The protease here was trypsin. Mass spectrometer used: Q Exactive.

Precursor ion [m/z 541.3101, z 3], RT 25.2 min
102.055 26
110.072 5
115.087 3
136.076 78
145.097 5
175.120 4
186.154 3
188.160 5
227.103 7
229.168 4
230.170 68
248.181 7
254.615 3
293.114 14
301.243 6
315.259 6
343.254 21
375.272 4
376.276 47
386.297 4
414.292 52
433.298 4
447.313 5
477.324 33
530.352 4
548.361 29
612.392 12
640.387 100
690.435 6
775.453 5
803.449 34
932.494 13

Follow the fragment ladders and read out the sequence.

Taking the precursor at m/z 541.3101 with its charge of 3+, we get a neutral mass of 1620.908 Da.

The y-ion series, read from the C-terminus, with a start of 19.018 (water plus a proton):
y1 376.276: +357.258 = K(+229.16)
y2 477.324: +101.048 = T
y3 548.361: +71.037 = A
y5 690.435: +142.074 = a mass that would fit A + A
Last y -> MH+ (whole peptide): 931.48 = unidentified residues

b series, N-terminal residue first, counted from a proton (1.007):
b1 343.254: +342.247 = L/I with the terminal +229.16
b2 414.292: +71.038 = A
b4 640.387: +226.095 = a gap that fits E + P (order open)
b5 803.449: +163.062 = Y
b6 932.494: +129.045 = E

The steps fix (tmt)-LA<226.095>YE<142.074>ATK(tmt), where a mass stands for residues that they leave open. Read L as L or I.

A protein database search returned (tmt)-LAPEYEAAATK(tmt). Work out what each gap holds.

226.095 Da is PE, whose residues add up to 226.095.
142.074 Da is AA, whose residues add up to 142.074.
Total: 1620.913 Da calculated, 1620.908 Da from the precursor.

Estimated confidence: 99%
Assigned peaks: {"102.06": "E immonium", "136.08": "Y immonium", "227.10": "internal PE", "230.17": "tag ion", "293.11": "internal EY", "315.26": "a1", "343.25": "b1", "376.28": "y1", "386.30": "a2", "414.29": "b2", "477.32": "y2", "530.35": "y3-H2O", "548.36": "y3", "612.39": "a4", "640.39": "b4", "690.44": "y5", "775.45": "a5", "803.45": "b5", "932.49": "b6"}